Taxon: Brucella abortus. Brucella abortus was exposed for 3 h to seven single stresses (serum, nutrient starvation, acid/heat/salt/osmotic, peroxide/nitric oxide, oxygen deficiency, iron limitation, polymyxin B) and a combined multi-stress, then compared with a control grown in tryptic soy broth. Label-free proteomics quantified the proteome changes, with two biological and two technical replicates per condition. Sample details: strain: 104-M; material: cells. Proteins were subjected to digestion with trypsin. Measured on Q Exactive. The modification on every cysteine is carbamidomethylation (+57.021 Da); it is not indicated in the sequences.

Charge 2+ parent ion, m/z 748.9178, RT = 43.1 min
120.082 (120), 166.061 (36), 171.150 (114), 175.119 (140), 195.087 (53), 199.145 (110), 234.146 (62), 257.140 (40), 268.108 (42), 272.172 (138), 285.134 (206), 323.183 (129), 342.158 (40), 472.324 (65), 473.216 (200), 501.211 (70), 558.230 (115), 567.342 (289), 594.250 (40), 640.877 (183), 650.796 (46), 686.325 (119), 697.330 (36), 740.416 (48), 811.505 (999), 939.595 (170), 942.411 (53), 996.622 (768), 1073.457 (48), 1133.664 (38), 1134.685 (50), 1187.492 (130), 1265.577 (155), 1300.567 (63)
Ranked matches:
- TDFHGKPLELIAR - 99%
Modified residues: none
Chemical formula: C68H109N19O19
Calculated monoisotopic mass: 1495.8147 Da
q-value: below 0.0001
Protein: Glutamate--cysteine ligase (BruAb2_0469, Q578P3)
Position in protein: 380-392
Protein's organism: Brucella abortus
Residues whose order the peaks leave open: T1-D2, P7-E9, L10-A12
Peak labels:
811.505 → y7
996.622 → y9
567.342 → y10++
285.134 → FH internal
473.216 → a4
640.877 → y11++
939.595 → y8
175.119 → y1
323.183 → HGK internal
120.082 → imm F
686.325 → b6
558.230 → b5
501.211 → b4
472.324 → y4
195.087 → HG internal
257.140 → FH-CO internal
342.158 → FHG internal